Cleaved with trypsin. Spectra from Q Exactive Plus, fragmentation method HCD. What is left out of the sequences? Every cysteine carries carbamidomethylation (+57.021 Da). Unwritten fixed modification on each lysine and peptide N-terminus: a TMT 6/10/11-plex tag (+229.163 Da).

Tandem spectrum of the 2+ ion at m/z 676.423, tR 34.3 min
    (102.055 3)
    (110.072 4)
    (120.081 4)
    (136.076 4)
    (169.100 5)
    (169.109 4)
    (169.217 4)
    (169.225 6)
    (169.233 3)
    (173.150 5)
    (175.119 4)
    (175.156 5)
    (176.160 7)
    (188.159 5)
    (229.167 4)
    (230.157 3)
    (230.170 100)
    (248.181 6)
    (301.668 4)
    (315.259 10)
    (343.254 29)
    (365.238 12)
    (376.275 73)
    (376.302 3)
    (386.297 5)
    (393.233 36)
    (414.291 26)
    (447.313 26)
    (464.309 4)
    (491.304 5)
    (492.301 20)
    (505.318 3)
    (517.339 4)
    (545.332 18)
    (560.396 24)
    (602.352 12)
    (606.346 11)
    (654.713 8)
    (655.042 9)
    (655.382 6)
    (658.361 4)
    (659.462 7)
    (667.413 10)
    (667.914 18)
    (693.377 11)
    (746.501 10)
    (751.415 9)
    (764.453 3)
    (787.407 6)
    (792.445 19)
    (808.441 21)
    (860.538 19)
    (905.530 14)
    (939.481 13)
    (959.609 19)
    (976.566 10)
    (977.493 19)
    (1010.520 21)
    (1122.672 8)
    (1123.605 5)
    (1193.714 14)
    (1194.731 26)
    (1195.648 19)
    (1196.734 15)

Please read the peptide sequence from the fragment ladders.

Precursor m/z 676.423 at 2+ works out to 1350.831 Da neutral mass.

The y ions, taken from the C-terminus, build up from water plus a proton (19.018):
y1 376.275: +357.257 = K(+229.16)
y2 447.313: +71.038 = A
y3 560.396: +113.083 = L/I
y4 659.462: +99.066 = V
y5 746.501: +87.039 = S
y6 860.538: +114.037 = N
y7 959.609: +99.071 = V
Interval from the last y ion to the full peptide (MH+): 392.23 = Y with the terminal +229.16

The b series is read from the N-terminus and starts from a proton (1.007):
b1 393.233: +392.226 = Y with the terminal +229.16
b2 492.301: +99.068 = V
b3 606.346: +114.045 = N
b4 693.377: +87.031 = S
b5 792.445: +99.068 = V
b6 905.530: +113.085 = L/I
b7 976.566: +71.036 = A
Going from the last b ion to the whole peptide (MH+ minus water): 357.26 = K(+229.16)

This spectrum was matched to YVNSVLAK, which has a computed mass of 1350.828 Da. The steps do not tell L from I, so the letters chosen there are not shown by the ladders.

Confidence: confident, 99%
Ion assignments: y1 = 376.275 | y2 = 447.313 | y3 = 560.396 | y4 = 659.462 | y5 = 746.501 | y6 = 860.538 | y7 = 959.609 | b1 = 393.233 | b2 = 492.301 | b3 = 606.346 | b4 = 693.377 | b5 = 792.445 | b6 = 905.530 | b7 = 976.566 | a1 = 365.238 | a2 = 464.309 | a5 = 764.453 | parent-H2O++ = 667.413 | parent-NH3++ = 667.914 | immonium Y = 136.076 | cleaved tag = 230.170